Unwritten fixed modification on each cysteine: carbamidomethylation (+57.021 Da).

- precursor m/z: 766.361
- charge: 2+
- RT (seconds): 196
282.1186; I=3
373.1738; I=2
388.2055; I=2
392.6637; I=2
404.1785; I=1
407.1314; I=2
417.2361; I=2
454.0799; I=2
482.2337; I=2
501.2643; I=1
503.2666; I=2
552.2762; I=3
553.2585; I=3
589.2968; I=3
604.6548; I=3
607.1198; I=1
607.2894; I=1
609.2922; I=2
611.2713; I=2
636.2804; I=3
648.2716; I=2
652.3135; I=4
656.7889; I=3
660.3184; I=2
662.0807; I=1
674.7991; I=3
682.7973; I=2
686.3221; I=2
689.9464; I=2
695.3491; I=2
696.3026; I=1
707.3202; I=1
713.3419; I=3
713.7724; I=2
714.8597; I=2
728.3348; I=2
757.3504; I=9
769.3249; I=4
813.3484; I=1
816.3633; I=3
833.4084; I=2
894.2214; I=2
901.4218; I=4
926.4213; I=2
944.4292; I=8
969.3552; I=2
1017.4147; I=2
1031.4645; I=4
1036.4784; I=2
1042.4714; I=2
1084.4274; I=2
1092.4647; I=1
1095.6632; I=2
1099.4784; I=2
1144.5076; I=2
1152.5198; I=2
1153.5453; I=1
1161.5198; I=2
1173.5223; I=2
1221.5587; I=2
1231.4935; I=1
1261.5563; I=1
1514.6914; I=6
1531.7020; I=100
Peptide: LASTQSPSEDQPGSK (0.90)
Elemental formula: C62H102N18O27
Share of listed intensity explained: 12%
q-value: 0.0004
Protein: Centrosomal P4.1-associated protein (Cpap, Q569L8)
Order not shown by the fragments: L1-Q5, P7-E9, D10-Q11, P12-K15
Assigned peaks:
| m/z | ion |
|---|---|
| 944.4292 | y9+ |
| 1031.4645 | y10+ |
| 501.2643 | b5+ |
| 901.4218 | b9+ |
| 1144.5076 | b11+ |
| 926.4213 | y9-H2O+ |
| 757.3504 | precursor-H2O++ |

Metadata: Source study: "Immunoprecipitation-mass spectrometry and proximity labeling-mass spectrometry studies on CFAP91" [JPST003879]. Sample source (organism): Mus musculus. Proteins were subjected to digestion with trypsin.